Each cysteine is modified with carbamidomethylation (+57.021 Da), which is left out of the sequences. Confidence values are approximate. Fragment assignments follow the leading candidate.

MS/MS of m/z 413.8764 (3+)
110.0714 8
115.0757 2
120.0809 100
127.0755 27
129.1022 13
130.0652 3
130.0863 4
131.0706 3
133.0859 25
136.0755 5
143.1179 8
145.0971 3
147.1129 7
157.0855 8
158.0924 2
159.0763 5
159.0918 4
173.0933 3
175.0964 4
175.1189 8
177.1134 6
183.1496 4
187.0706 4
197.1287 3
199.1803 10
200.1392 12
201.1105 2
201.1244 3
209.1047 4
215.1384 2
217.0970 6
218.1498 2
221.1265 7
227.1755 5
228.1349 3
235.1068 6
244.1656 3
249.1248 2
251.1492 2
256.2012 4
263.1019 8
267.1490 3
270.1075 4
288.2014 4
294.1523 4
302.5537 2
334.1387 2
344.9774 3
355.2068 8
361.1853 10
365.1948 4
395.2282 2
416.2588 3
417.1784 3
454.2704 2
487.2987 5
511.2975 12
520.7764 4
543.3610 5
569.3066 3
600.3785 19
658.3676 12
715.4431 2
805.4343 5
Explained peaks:
- 147.11: y1+
- 218.15: y2+
- 355.21: y3+
- 454.27: y4+
- 511.30: y5+
- 658.37: y6+
- 805.43: y7+
- 263.10: b2+
- 334.14: b3+
- 129.10: y1-H2O+
- 130.09: y1-NH3+
- 200.14: y2-H2O+
- 201.12: y2-NH3+
- 417.18: b4-H2O+
- 235.11: a2+
- 365.19: internal GVHA
- 110.07: immonium H
- 120.08: immonium F
Best hit: FDATFFGVHAK
Confidence: 0.99
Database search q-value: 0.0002; Protein match: Fatty acid synthase (GEV33_008741, A0A8J6HG64); Protein positions: 290-300; Precursor neutral mass: 1238.607 Da

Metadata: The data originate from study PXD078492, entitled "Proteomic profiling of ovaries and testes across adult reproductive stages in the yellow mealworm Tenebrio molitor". Biological source: Tenebrio molitor. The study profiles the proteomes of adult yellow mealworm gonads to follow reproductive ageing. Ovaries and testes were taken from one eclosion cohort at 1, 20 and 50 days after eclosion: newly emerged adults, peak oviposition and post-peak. Digestion enzyme: trypsin. Which instrument and fragmentation? Q Exactive HF and HCD.